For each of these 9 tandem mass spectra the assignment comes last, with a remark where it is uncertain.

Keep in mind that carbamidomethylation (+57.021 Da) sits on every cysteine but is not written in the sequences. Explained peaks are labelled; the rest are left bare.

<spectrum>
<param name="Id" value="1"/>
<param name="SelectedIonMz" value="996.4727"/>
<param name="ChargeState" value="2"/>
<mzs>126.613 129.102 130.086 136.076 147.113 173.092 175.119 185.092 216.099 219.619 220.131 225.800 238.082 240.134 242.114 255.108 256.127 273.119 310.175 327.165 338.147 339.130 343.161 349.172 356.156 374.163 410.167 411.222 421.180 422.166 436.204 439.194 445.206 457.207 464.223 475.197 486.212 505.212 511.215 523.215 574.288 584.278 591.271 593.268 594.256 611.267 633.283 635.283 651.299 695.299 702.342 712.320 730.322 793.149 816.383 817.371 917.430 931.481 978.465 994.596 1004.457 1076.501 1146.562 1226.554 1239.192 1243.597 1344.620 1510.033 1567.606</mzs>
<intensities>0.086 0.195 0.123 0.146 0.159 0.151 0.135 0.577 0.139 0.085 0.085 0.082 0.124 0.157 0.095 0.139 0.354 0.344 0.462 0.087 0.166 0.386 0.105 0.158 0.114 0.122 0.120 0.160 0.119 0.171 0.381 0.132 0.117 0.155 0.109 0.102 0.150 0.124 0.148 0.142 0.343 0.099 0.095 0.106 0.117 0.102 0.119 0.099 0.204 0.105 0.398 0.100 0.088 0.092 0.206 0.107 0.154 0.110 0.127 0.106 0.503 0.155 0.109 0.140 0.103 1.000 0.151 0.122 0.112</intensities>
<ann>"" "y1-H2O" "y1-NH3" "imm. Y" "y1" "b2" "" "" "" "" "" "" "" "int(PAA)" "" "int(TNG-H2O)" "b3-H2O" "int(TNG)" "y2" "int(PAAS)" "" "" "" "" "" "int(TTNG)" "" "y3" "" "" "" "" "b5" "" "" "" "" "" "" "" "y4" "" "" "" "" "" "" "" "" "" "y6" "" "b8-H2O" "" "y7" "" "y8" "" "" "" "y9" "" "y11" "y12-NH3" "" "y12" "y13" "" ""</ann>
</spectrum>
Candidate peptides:
1. ATTNGTTTPAASTNGAYTYK with an M+1 precursor - almost certain
Elemental formula: C84H131N23O33

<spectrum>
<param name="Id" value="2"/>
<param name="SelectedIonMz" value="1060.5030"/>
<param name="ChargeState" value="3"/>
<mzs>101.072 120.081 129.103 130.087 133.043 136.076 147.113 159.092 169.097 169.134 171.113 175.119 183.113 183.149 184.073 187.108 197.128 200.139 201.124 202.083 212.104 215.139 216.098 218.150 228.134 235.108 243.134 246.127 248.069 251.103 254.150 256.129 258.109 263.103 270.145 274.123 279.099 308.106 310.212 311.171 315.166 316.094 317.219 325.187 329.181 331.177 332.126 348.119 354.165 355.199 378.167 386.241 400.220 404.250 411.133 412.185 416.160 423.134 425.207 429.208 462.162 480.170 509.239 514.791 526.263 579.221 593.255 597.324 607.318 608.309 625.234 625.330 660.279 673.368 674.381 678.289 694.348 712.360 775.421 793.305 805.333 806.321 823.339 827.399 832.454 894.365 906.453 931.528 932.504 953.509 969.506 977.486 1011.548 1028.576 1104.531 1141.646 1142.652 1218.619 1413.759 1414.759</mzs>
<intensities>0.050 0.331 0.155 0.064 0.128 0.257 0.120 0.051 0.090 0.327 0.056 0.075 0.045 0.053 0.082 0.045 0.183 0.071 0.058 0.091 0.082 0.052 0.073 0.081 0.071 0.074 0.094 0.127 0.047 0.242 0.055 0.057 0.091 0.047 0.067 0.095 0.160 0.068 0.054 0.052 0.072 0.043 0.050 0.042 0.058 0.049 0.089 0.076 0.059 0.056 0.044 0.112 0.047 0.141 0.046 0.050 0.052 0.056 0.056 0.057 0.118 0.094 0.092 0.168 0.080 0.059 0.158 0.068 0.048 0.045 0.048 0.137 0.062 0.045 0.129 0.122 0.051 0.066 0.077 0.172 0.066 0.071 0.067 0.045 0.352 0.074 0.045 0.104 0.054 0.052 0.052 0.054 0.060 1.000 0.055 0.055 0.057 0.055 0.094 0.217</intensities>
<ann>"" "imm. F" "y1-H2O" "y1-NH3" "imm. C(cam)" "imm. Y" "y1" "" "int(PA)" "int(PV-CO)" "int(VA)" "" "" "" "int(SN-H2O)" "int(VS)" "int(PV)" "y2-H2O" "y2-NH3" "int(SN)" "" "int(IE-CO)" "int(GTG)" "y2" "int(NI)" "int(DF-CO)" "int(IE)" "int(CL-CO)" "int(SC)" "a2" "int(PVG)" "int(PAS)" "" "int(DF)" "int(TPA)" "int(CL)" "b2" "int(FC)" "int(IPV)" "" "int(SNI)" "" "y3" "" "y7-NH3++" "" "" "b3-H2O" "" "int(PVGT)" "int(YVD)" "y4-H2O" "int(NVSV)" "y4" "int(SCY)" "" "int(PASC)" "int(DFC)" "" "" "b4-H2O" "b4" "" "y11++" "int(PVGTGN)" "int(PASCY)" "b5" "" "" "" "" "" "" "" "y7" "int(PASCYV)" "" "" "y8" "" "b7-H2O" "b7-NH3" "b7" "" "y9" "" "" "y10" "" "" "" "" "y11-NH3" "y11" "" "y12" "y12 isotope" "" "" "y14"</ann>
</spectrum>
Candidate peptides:
1. DYSNIETPASCYVDFCLIPVGTGNVSVAK with an M+3 precursor - almost certain
Elemental formula: C139H214N34O47S2

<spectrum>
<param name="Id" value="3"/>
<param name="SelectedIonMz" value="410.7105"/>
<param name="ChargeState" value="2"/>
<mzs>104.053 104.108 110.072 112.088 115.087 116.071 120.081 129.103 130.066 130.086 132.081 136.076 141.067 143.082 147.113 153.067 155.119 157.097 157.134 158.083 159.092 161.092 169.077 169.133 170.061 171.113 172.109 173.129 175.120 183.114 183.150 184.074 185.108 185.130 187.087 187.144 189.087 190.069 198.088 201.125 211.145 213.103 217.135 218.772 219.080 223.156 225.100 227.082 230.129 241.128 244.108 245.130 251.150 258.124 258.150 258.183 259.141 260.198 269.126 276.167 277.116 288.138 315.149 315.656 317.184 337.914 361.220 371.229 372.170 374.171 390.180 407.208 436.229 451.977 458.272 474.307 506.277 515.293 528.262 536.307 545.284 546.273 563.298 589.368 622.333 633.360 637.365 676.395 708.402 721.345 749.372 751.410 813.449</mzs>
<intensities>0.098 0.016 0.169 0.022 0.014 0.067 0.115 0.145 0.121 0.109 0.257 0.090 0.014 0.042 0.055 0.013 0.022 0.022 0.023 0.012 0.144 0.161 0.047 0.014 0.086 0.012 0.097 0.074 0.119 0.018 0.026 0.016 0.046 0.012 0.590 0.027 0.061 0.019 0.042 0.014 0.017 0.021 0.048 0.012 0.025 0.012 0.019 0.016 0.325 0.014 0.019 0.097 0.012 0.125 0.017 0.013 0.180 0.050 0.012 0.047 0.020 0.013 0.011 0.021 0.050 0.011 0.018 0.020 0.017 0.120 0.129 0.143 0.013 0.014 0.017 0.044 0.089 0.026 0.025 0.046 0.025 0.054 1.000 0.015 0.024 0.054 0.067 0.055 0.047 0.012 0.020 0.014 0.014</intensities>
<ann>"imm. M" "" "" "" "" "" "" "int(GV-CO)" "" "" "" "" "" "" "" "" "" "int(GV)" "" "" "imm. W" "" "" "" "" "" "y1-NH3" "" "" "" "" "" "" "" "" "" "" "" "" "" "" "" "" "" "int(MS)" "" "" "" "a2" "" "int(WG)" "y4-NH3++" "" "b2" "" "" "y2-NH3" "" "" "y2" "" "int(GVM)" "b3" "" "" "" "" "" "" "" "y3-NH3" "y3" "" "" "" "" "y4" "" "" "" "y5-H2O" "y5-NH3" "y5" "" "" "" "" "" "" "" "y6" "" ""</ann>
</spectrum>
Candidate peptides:
1. AWGVMSR[+14.0157] - highly likely
Elemental formula: C36H57N11O9S

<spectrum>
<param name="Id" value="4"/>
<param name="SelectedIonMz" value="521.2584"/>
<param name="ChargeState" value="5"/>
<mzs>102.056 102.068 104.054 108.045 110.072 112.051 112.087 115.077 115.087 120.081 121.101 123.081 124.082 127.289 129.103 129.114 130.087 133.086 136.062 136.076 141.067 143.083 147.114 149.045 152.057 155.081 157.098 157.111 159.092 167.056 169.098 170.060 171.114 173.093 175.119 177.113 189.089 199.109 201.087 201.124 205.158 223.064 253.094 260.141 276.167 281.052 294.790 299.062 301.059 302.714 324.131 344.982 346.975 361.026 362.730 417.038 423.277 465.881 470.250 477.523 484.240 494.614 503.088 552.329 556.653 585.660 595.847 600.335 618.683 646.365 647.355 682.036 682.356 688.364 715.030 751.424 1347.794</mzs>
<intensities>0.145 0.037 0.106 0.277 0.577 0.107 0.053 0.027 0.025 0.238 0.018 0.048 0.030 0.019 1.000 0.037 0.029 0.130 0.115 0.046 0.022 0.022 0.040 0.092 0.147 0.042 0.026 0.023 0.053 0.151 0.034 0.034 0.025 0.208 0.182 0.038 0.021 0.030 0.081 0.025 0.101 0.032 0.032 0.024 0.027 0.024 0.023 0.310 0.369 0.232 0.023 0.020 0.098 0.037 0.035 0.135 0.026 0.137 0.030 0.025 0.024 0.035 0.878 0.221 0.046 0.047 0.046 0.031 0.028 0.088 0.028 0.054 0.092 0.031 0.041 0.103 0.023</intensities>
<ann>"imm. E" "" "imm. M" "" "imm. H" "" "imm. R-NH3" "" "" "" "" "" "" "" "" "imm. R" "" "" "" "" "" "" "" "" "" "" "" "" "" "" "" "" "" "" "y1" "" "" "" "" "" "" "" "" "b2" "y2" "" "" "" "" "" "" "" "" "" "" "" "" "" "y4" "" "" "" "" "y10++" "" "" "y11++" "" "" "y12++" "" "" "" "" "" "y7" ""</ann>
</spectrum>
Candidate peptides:
1. MKAEPTERS[+79.9663]AETSPVRPALGHTR with an M+1 precursor - about even
2. MKAEPT[+79.9663]ERSAETSPVRPALGHTR with an M+1 precursor - about even
The peaks do not settle the modification site.

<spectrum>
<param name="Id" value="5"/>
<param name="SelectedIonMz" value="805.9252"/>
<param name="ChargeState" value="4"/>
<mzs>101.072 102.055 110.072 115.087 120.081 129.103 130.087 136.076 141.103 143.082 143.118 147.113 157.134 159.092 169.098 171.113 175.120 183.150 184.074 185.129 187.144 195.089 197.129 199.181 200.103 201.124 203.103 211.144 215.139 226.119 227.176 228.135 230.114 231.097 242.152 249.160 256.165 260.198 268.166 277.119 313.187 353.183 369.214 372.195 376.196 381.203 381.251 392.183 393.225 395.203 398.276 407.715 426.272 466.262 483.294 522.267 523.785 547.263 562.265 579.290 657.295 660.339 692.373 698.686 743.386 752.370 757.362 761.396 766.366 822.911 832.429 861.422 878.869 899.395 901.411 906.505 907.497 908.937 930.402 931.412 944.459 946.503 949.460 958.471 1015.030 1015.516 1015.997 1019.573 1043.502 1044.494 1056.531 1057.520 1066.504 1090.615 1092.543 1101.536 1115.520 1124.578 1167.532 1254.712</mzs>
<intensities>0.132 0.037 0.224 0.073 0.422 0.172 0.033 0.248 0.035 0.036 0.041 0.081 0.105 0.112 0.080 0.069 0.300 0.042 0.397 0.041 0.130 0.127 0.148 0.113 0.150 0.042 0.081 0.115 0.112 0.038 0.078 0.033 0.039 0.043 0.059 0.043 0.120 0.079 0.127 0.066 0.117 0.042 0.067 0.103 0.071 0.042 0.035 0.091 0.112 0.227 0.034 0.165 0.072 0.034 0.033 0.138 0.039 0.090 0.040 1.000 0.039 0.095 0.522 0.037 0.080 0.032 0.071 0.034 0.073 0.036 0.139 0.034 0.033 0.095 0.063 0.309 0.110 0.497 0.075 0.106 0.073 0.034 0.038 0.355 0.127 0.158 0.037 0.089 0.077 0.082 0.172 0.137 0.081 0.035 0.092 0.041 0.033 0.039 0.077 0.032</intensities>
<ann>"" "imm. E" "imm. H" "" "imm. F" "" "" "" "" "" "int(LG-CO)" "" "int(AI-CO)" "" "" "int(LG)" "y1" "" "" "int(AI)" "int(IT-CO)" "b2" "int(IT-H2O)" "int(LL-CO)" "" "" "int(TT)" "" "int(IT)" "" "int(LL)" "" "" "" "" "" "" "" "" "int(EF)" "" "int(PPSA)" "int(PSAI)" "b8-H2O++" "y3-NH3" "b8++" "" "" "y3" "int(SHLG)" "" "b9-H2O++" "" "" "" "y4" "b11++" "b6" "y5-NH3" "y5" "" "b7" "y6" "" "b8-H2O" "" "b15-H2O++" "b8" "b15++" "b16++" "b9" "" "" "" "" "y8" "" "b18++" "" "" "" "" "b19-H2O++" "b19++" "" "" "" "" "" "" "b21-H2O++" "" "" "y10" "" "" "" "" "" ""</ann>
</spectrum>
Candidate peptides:
1. HGPPSAITALTTCSHLGDVITALTLLGEFAR with an M+1 precursor - almost certain
Elemental formula: C142H231N39O44S

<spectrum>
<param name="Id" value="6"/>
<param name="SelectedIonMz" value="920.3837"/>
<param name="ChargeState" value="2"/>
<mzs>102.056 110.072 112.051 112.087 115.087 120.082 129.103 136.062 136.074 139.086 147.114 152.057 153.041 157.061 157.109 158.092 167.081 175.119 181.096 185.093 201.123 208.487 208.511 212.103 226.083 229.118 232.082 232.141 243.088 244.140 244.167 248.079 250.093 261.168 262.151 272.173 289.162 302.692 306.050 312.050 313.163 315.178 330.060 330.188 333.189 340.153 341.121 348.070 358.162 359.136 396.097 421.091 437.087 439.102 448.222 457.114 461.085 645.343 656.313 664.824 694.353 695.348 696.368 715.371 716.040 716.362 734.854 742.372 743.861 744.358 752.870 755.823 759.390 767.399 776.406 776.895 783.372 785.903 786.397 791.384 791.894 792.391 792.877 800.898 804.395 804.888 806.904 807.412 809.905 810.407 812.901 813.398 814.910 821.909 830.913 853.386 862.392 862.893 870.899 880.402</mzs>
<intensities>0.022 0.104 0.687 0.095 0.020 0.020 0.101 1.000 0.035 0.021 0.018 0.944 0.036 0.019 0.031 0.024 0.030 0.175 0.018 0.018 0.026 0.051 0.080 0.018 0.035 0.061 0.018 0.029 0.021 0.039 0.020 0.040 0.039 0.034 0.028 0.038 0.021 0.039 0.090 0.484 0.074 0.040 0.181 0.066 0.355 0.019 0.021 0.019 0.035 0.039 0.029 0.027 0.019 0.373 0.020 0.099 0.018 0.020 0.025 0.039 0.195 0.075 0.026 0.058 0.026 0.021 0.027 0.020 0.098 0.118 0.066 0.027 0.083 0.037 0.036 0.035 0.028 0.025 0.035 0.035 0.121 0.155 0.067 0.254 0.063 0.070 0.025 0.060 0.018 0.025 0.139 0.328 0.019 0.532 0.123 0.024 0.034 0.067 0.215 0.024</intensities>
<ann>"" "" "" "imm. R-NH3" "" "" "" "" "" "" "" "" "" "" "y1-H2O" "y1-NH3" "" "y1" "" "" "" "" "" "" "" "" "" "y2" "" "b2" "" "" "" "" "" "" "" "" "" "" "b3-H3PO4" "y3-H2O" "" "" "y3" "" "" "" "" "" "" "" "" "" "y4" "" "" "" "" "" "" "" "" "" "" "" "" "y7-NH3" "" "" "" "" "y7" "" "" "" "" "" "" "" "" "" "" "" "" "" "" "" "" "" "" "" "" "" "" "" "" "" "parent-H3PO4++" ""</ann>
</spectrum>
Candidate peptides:
1. RSS[+79.9663]SCS[+79.9663]VRPTLDTGR with an M+1 precursor - about even
2. RSS[+79.9663]S[+79.9663]CSVRPTLDTGR with an M+1 precursor - less likely
3. RSSS[+79.9663]CS[+79.9663]VRPTLDTGR with an M+1 precursor - less likely
4. RS[+79.9663]SSCS[+79.9663]VRPTLDTGR with an M+1 precursor - less likely
The peaks do not settle the modification site.

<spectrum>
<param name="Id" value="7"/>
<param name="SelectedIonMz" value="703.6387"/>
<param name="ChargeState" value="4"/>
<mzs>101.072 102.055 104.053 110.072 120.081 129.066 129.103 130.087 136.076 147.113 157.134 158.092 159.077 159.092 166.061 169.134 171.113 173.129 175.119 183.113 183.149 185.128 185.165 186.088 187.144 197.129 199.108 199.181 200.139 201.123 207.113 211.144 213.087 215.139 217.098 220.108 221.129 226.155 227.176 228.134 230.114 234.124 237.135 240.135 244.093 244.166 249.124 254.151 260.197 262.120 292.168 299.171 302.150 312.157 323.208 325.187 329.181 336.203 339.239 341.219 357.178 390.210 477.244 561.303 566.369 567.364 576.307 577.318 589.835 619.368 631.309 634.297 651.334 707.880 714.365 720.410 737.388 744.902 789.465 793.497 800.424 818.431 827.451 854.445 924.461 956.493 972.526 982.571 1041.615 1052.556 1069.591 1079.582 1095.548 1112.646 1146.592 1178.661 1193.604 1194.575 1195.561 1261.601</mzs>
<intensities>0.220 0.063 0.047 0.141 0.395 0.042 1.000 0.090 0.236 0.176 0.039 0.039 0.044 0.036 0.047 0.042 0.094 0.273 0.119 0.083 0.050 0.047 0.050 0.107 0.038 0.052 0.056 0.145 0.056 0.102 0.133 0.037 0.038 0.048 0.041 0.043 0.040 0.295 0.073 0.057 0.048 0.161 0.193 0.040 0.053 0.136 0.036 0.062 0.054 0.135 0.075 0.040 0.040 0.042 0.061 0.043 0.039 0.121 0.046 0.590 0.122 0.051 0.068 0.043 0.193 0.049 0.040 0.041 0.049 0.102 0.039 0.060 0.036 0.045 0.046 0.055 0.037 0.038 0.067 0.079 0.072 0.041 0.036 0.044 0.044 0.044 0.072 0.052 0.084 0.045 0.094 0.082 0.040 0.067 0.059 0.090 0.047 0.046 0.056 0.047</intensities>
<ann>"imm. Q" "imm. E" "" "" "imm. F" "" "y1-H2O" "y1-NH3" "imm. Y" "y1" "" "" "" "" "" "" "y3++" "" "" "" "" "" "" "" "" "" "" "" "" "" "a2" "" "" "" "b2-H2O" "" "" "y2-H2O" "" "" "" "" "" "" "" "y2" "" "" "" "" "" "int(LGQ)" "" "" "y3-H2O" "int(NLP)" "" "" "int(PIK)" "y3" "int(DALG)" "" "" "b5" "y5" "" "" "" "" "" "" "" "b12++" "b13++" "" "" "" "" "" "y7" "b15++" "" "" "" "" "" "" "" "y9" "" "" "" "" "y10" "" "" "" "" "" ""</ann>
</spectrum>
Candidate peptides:
1. AYKPTPIKESDALGQVATFNLPKPPK with an M+1 precursor - highly likely
Elemental formula: C130H208N32O37

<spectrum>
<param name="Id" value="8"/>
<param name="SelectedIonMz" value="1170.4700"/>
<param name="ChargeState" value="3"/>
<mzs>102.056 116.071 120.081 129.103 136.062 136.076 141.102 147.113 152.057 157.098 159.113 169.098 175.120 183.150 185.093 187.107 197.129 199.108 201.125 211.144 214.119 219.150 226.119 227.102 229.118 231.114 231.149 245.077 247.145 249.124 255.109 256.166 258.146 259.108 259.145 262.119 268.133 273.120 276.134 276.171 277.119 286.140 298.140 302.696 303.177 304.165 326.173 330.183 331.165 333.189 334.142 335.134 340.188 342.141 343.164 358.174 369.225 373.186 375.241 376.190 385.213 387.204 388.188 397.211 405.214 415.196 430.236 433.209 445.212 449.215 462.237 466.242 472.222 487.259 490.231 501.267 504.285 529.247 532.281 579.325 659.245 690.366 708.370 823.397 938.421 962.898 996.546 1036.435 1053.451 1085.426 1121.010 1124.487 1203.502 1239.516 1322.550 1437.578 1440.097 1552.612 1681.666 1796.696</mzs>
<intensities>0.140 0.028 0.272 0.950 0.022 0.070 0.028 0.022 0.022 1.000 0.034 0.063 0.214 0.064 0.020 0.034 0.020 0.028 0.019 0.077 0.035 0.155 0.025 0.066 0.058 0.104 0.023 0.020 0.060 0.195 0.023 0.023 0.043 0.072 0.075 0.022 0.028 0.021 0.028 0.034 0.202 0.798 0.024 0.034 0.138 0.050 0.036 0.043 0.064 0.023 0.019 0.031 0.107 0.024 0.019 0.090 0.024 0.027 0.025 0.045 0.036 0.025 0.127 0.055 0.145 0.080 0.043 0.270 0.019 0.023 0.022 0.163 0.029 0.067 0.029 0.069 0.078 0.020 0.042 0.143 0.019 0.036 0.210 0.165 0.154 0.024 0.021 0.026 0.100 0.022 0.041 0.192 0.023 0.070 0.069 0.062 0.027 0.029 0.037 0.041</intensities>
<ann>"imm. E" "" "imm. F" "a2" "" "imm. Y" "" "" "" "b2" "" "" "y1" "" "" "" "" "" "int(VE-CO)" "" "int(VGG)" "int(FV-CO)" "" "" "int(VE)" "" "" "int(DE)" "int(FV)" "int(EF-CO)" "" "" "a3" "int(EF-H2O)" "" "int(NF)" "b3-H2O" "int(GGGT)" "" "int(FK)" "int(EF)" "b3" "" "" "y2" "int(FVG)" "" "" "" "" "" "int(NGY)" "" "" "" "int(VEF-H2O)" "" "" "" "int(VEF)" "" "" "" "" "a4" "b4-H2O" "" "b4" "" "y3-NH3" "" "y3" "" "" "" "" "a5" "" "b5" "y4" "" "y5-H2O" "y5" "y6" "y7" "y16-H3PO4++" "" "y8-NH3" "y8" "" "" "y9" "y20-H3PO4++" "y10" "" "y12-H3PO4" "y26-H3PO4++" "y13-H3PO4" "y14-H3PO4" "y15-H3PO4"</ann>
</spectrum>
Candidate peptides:
1. GVEFVGGGTSNGYNFKDEDDT[+79.9663]DADDDELYQR with an M+1 precursor - highly likely
2. GVEFVGGGTSN[+0.9840]GYNFKDEDDT[+79.9663]DADDDELYQR - less likely
Deamidation and a 13C precursor both add about 1 Da.
Elemental formula: C144H207N38O63P

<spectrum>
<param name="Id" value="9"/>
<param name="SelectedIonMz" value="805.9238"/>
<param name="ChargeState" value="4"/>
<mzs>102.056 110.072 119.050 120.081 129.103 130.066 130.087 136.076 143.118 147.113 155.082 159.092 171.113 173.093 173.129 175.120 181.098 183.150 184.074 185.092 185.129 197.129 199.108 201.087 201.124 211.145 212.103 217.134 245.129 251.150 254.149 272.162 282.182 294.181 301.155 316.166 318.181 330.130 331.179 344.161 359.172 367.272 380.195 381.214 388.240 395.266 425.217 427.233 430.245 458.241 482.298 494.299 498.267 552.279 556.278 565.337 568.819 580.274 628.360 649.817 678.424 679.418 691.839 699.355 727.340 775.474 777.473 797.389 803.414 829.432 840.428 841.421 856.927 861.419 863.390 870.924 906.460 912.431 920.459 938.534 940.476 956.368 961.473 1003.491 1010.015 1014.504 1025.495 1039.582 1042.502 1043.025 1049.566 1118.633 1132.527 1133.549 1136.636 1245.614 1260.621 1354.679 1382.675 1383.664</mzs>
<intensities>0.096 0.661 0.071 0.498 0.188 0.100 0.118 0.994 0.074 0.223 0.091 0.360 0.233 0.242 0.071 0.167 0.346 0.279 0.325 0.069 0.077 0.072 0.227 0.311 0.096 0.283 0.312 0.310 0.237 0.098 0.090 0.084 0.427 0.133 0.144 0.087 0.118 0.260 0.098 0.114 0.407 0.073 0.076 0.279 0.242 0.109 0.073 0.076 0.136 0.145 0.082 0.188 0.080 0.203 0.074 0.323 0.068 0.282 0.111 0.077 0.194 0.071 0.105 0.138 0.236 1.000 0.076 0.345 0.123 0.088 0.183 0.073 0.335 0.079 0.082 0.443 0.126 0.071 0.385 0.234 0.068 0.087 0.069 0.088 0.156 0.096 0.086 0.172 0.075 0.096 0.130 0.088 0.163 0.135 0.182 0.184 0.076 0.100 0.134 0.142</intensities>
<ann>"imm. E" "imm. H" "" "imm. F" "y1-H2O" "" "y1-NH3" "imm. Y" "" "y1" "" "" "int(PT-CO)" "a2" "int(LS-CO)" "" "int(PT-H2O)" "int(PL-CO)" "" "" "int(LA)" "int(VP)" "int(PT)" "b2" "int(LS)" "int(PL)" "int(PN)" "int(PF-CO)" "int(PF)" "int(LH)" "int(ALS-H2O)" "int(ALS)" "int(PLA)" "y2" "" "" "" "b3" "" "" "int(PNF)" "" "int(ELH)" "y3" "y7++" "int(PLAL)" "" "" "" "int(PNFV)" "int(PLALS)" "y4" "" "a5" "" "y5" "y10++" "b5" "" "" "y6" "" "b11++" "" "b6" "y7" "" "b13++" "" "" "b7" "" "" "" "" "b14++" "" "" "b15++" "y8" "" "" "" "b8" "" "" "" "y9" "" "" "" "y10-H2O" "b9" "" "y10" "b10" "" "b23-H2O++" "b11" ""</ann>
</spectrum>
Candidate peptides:
1. AEELHFLYELHPNFVPFPTYPLALSFK with an M+1 precursor - almost certain
Elemental formula: C159H223N33O39

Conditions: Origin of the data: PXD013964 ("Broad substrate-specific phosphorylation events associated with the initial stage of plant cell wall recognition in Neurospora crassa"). Source species: Neurospora crassa. Digestion: trypsin. Note that the instrument was Q Exactive.